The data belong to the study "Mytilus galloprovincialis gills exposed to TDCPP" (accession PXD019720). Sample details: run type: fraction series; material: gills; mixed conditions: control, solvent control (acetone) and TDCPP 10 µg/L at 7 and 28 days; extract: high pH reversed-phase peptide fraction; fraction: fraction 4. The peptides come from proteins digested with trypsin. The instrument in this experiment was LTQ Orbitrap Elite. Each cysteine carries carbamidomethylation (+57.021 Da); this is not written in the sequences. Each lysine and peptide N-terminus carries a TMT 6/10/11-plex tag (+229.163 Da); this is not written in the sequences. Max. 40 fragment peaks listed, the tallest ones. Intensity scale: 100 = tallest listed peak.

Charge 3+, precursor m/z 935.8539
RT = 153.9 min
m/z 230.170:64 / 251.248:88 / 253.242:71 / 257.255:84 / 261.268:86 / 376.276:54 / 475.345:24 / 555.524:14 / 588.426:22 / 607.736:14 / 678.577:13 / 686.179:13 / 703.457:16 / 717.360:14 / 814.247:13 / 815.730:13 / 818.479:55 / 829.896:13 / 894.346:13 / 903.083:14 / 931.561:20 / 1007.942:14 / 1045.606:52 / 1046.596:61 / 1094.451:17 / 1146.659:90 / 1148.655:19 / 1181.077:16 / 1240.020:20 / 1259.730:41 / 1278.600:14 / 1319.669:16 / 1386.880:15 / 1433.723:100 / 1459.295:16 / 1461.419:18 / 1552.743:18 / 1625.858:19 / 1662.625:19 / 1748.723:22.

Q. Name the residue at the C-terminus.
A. Lysine, i.e. K.

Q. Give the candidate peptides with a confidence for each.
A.
1) KNETDGSENIITGGIDDLVK (confident)

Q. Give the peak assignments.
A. [(376.276, "y(1)"), (475.345, "y(2)"), (588.426, "y(3)"), (703.457, "y(4)"), (818.479, "y(5)"), (1045.606, "y(8)"), (1146.659, "y(9)"), (1259.730, "y(10)"), (931.561, "b(4)"), (1046.596, "b(5)"), (1319.669, "b(8)"), (1433.723, "b(9)"), (717.360, "b(9) 2+"), (230.170, "cleaved tag")]

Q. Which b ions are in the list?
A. b4, b5, b8 and b9.

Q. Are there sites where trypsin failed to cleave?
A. Cleavage was missed after K1, for a total of 1.

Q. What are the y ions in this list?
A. y1, y2, y3, y4, y5, y8, y9 and y10.